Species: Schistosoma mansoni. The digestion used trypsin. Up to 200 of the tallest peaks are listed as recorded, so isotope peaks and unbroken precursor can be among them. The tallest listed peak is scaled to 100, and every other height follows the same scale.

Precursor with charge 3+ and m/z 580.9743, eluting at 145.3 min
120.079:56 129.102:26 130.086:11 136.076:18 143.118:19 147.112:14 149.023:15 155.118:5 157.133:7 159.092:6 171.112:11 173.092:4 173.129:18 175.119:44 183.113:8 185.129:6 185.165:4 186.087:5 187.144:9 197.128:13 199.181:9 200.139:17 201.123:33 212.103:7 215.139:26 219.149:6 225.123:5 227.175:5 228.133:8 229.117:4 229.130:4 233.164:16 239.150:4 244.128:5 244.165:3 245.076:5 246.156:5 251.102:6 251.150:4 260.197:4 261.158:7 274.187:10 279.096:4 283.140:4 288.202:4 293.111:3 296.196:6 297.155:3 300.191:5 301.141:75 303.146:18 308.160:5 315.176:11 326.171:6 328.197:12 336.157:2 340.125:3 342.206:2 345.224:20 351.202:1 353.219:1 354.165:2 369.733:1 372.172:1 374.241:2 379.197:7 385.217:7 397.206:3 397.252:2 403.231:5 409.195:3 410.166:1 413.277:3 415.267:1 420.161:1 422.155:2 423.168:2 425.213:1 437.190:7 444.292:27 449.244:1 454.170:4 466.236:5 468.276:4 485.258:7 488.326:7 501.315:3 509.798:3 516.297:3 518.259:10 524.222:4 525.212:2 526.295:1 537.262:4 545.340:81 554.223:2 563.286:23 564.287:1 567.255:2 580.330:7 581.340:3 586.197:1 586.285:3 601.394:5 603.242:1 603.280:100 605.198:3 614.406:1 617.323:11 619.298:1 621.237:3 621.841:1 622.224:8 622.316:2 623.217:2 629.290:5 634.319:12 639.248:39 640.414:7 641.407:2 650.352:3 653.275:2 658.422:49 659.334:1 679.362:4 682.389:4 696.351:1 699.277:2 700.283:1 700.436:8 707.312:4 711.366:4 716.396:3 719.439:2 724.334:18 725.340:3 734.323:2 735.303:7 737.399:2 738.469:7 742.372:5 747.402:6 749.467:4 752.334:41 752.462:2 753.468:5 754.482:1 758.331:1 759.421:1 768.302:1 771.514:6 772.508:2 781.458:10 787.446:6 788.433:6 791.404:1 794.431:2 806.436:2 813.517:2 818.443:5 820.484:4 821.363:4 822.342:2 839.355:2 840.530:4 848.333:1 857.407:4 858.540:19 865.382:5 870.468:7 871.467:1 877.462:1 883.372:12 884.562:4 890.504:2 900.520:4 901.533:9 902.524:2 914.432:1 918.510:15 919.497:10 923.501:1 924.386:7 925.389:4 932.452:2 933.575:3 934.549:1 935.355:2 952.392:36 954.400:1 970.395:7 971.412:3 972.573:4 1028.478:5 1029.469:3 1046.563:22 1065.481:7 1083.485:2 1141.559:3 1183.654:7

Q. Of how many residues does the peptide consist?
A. 16 residues in total.

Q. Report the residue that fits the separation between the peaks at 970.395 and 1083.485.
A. Observed difference: 113.090. Matching residue: leucine or isoleucine (L/I). Residue mass: 113.084.

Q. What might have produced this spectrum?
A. {"NANHSDIMSLLTVVAR": "99%"}

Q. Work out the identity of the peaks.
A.
mz,ion
545.34,y(5)
658.42,y(6)
175.12,y(1)
752.33,b(7)
639.25,b(6)
952.39,b(9)-18
444.29,y(4)
345.22,y(3)
858.54,y(8)
724.33,a(7)
883.37,b(8)
328.20,y(3)-17
622.22,b(6)-17
970.40,b(9)
735.30,b(7)-17
437.19,b(4)
1065.48,b(10)-18
640.41,y(6)-18
771.51,y(7)
300.19,int(TVV)
186.09,b(2)
246.16,y(2)
524.22,b(5)
840.53,y(8)-18
229.13,y(2)-17
454.17,int(NHSD)
340.13,int(HSD)
413.28,int(LTVV)
621.24,b(6)-18
409.20,a(4)
725.34,a(7) M+1
1083.49,b(10)
734.32,b(7)-18
754.48,y(7)-17
420.16,b(4)-17

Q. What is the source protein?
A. Caspase-3 (C4Q500), residues 242 to 257.

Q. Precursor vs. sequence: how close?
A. The calculated m/z equals 580.9736; accordingly, the error equals +1.3 ppm.

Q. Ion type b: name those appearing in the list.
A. b2, b4, b5, b6, b7, b8, b9 and b10.